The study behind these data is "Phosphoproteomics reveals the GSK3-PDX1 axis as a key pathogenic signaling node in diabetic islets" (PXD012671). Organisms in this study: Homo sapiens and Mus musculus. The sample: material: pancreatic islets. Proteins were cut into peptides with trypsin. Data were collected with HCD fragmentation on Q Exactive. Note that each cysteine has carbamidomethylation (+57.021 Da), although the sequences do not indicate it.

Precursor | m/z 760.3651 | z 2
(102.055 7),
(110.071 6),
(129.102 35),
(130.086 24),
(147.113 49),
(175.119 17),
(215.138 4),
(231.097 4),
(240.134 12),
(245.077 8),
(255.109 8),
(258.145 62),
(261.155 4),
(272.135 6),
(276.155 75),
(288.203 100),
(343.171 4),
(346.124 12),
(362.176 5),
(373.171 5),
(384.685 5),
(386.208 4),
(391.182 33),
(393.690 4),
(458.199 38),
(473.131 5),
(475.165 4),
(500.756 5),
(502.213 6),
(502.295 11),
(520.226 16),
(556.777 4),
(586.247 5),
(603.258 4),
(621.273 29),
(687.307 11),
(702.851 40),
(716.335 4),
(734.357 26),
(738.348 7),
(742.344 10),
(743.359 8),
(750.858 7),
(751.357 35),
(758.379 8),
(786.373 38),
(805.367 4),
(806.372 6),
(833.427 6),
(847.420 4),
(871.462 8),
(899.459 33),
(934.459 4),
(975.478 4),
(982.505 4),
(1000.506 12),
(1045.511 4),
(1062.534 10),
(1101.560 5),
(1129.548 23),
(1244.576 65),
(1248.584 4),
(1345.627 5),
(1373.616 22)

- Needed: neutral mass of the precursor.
  1518.716 Da [(m/z − 1.00728) × 2].

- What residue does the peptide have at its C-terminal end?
  Lysine [K].

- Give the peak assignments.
  147.113,y1
276.155,y2
391.182,y3
520.226,y4
621.273,y5
734.357,y6
833.427,y7
1062.534,y9
1248.584,y11
702.851,y12++
272.135,b2
343.171,b3
458.199,b4
687.307,b6
786.373,b7
393.690,b7++
899.459,b8
1000.506,b9
500.756,b9++
1129.548,b10
1244.576,b11
1373.616,b12
129.102,y1-H2O
130.086,y1-NH3
258.145,y2-H2O
373.171,y3-H2O
502.213,y4-H2O
603.258,y5-H2O
1045.511,y9-NH3
255.109,b2-NH3
384.685,b7-H2O++
758.379,a7
871.462,a8
1101.560,a10
1345.627,a12
751.357,precursor-H2O++
215.138,int. LT
231.097,int. TE
245.077,int. ED
346.124,int. TED
475.165,int. TEDE
102.055,imm. E

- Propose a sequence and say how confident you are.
  DRADQTVLTEDEK
P(correct): 99%

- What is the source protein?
  Secretogranin-1 (CHGB, P05060, Homo sapiens), residues 641 to 653.

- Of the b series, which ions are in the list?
  b2, b3, b4, b6, b7, b8, b9, b10, b11 and b12.